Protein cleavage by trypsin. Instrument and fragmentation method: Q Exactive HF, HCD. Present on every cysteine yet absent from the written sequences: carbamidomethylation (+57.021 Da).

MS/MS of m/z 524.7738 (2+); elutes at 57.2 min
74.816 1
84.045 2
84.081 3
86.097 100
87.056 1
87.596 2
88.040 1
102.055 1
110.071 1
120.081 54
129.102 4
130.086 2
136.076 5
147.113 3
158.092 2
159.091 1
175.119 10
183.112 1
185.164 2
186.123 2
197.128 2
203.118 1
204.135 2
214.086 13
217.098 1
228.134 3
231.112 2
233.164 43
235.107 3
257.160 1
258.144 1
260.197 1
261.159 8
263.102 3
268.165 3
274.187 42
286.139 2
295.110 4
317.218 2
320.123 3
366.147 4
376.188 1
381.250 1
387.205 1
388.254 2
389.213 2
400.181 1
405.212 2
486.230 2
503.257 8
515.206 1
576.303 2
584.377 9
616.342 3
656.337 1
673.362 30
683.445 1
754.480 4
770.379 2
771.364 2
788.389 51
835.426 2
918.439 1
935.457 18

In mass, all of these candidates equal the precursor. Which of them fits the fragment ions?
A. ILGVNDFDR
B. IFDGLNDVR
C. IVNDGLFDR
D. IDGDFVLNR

Answer: B (IFDGLNDVR).

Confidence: 0.99
Matched peaks: 86.097 L/I immonium | 87.056 N immonium | 88.040 D immonium | 120.081 F immonium | 158.092 y1-NH3 | 175.119 y1 | 228.134 LN internal | 233.164 a2 | 235.107 FD-CO internal | 257.160 y2-NH3 | 261.159 b2 | 263.102 FD internal | 274.187 y2 | 286.139 DGL internal | 320.123 FDG internal | 376.188 b3 | 389.213 y3 | 400.181 DGLN internal | 486.230 y4-NH3 | 503.257 y4 | 616.342 y5 | 656.337 y6-NH3 | 673.362 y6 | 770.379 y7-H2O | 771.364 y7-NH3 | 788.389 y7 | 935.457 y8